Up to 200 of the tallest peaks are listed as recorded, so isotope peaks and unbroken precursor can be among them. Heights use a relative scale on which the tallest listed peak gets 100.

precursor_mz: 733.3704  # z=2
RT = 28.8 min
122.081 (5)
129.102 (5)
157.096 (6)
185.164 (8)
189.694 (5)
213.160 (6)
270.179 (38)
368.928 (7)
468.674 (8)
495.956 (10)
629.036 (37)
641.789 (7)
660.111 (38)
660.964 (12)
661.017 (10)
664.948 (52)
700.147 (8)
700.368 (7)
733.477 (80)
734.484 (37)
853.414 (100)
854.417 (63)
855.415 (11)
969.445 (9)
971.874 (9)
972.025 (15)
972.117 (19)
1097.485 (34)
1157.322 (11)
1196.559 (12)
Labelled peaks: 853.414 y7; 1097.485 y9; 1196.559 y10; 157.096 b2; 270.179 b3; 129.102 a2; 185.164 internal VL-CO; 213.160 internal VL; 854.417 y7 isotope; 855.415 y7 2nd isotope
Peptide: GVLVEDPGYFVDR (fairly confident, 90%)
Modifications: none; Chemical formula: C67H100N16O21; Monoisotopic mass: 1464.7249 Da; Share of listed intensity explained: 42%; Backbone bonds with an ion: 4 of 12; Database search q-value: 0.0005; Taxon: Spironucleus salmonicida; Measured neutral mass: 1464.726 Da; Residues the ladder does not order: G1-V2, E5-D6, P7-R13

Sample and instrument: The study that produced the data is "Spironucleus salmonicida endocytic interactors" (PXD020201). Sample: Spironucleus salmonicida. Native anti-HA co-immunoprecipitation from wild-type and HA-CHC transgenic S. salmonicida trophozoites without cross-linking; SDS-PAGE, Instant blue staining, in-gel trypsin digestion; label-free LC-MS/MS on Orbitrap Fusion Lumos; Scaffold spectral-count filtering. Recorded for this sample: extract: native anti-HA co-immunoprecipitation eluate. Enzymatic digestion was performed using trypsin. Instrument for these spectra: Orbitrap Fusion Lumos.